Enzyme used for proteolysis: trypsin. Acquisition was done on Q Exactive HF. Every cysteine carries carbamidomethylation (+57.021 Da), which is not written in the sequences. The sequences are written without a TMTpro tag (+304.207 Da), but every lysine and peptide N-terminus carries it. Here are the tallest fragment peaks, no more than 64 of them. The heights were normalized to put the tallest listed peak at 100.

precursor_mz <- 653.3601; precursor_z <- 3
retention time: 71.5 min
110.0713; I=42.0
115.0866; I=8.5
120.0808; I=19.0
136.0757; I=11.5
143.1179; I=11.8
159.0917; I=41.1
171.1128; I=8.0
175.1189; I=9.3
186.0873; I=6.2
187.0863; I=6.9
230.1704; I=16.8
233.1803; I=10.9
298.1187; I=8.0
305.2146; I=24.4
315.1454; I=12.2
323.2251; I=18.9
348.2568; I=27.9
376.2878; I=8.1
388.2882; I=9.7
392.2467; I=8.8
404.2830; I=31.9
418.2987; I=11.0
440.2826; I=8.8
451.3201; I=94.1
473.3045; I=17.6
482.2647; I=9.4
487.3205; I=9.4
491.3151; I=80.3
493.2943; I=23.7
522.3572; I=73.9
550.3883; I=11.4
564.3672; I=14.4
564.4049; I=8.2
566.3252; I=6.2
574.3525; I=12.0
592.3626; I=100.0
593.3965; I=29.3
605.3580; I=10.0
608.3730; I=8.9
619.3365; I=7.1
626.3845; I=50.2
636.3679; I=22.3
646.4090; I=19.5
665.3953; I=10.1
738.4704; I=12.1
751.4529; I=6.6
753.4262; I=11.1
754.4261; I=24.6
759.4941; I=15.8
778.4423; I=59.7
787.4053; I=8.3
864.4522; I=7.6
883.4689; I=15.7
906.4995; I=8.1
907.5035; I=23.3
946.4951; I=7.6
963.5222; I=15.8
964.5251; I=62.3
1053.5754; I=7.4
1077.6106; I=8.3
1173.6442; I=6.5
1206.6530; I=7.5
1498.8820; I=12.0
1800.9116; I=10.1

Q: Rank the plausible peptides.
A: STVWQGLECAAK [almost certain, 99%]

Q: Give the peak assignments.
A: 159.0917 (W immonium), 305.2146 (intact tag), 392.2467 (b1), 451.3201 (y1), 493.2943 (b2), 522.3572 (y2), 564.3672 (a3), 574.3525 (b3-H2O), 592.3626 (b3), 593.3965 (y3), 753.4262 (y4), 778.4423 (b4), 864.4522 (y5-H2O), 906.4995 (b5), 946.4951 (b6-NH3), 963.5222 (b6)

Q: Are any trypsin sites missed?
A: None were missed.

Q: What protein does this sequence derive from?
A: Spartin (Spart, E9PT90), residues 565 to 576 (shared; other genes: 1).